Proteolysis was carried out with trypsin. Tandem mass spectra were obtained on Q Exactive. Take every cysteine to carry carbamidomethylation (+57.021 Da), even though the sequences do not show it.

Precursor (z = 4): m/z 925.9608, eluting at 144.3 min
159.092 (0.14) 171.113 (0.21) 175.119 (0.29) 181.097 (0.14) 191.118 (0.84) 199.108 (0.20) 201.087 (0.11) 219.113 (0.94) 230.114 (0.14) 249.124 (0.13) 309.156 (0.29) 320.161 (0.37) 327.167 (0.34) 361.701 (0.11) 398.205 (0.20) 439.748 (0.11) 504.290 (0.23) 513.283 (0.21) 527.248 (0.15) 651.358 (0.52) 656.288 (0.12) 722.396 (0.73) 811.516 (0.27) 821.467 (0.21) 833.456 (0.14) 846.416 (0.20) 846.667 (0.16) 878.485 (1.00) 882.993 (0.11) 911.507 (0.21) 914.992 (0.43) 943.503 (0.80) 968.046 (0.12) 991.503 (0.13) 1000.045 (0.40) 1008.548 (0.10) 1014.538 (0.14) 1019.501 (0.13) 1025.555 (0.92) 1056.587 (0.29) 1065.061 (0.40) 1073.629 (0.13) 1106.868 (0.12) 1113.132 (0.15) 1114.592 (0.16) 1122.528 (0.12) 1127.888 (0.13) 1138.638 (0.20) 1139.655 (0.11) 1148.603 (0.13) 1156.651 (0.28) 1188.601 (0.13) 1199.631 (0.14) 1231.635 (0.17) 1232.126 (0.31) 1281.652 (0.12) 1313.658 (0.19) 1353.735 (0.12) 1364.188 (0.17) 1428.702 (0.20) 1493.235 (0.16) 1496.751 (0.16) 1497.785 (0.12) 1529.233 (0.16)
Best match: AFTPTQSEETYSMVTANRFWSQIFGVAFSNKR [probable]
Chemical formula: C167H246N44O50S | Theoretical neutral mass: 3699.7780 Da | Precursor error: +9.7 ppm | Matched intensity: 57% | Bond coverage: 14 of 31 | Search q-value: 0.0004
Peak identities:
| m/z | ion |
|---|---|
| 878.485 | y8 |
| 219.113 | b2 |
| 1025.555 | y9 |
| 191.118 | a2 |
| 722.396 | y6 |
| 651.358 | y5 |
| 1065.061 | y18²⁺ |
| 320.161 | b3 |
| 327.167 | internal-PTQ |
| 175.119 | y1 |
| 309.156 | internal-PTQ-H2O |
| 504.290 | y4 |
| 171.113 | internal-VA |
| 821.467 | y7 |
| 513.283 | y9²⁺ |
| 1138.638 | y10 |
| 199.108 | internal-TP |
| 1114.592 | y19²⁺ |
| 159.092 | imm W |
| 230.114 | internal-TQ |
| 181.097 | internal-TP-H2O |
| 1014.538 | y17²⁺ |
| 1127.888 | y29³⁺ |
| 249.124 | internal-FT |
| 1353.735 | y12 |
| 439.748 | y8²⁺ |
| 361.701 | y6²⁺ |